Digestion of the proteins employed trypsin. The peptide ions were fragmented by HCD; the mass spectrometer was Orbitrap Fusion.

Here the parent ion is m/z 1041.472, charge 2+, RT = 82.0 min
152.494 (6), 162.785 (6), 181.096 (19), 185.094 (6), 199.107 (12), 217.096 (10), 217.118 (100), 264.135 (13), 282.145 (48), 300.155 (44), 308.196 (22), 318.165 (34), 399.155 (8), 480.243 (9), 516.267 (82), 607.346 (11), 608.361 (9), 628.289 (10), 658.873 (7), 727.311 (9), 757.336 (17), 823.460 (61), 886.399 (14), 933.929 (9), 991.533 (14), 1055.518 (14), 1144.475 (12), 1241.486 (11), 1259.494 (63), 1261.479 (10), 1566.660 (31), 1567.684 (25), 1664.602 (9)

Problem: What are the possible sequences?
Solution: GPDETKEEEEDPPLPTTPT
Confidence: 0.99

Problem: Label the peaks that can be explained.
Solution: 217.118 y2+ | 516.267 y5+ | 1259.494 b11+ | 823.460 y8+ | 300.155 y3-H2O+ | 318.165 y3+ | 1566.660 b14+ | 308.196 internal-PPL | 757.336 b7+ | 1144.475 b10+ | 199.107 y2-H2O+ | 607.346 internal-PPLPTT | 1241.486 b11-H2O+ | 628.289 b6+ | 727.311 b13++ | 399.155 b4+

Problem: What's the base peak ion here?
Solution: m/z 217.118 is y2+: the last 2 residues (PT), charge 1+.